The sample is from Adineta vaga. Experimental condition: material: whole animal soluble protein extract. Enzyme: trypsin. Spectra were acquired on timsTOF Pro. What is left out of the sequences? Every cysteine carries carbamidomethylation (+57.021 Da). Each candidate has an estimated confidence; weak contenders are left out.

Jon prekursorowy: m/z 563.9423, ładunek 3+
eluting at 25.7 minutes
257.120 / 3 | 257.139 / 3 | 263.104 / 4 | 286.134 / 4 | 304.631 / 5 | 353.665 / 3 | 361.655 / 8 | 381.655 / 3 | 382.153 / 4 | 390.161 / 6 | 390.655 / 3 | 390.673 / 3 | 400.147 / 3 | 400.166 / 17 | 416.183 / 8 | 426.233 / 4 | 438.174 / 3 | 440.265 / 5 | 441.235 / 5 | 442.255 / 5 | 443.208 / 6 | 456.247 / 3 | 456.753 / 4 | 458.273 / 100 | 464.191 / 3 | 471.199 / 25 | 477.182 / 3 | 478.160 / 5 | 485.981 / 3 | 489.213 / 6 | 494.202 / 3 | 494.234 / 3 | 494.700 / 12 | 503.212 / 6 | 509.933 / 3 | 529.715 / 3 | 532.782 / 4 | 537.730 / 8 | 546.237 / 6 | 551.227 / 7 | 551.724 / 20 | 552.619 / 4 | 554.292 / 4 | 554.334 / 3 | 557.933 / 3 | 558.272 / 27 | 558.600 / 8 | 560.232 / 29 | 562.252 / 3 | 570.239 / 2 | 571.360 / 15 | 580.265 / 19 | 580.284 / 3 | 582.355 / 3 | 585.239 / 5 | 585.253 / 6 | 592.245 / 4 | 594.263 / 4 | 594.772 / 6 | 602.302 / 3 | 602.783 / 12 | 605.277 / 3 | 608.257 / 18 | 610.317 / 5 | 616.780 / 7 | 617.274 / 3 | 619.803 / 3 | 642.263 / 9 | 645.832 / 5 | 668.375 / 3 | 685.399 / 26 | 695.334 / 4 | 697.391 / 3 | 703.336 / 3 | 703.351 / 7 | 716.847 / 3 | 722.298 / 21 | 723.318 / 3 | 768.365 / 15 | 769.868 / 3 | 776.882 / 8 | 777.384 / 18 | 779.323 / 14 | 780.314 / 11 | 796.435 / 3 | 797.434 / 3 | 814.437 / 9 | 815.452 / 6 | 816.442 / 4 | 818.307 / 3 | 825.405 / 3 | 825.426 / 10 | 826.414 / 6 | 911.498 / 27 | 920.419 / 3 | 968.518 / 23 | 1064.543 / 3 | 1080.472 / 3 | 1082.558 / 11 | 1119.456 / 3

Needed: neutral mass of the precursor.
The calculation (m/z − 1.00728) × 3 returns 1688.805 Da.

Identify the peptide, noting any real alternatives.
HFDAHNGPENIPVSR [confident]

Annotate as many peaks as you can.
257.139: a2, 263.104: int FD, 304.631: b5(2+), 361.655: b6(2+), 381.655: b7-17(2+), 382.153: b3-18, 390.161: b7(2+), 400.166: b3, 438.174: int DAHN, 440.265: y4-18, 456.247: y8(2+), 458.273: y4, 471.199: b4, 494.202: b9-18(2+), 494.700: b9-17(2+), 503.212: b9(2+), 532.782: y10-18(2+), 551.227: b10-18(2+), 551.724: b10-17(2+), 554.334: y5-17, 557.933: precursor-18(3+), 558.272: precursor-17(3+), 560.232: b10(2+), 571.360: y5, 580.265: a5, 608.257: b5, 610.317: y11(2+), 616.780: b11(2+), 645.832: y12(2+), 668.375: y6-17, 685.399: y6, 703.351: y13(2+), 722.298: b6, 768.365: y14-17(2+), 776.882: y14(2+), 779.323: b7, 796.435: y7-18, 814.437: y7, 911.498: y8, 968.518: y9, 1064.543: y10-18, 1082.558: y10, 1119.456: b10

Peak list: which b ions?
b3, b4, b5, b6, b7, b9, b10 and b11.

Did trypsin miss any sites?
The peptide contains none.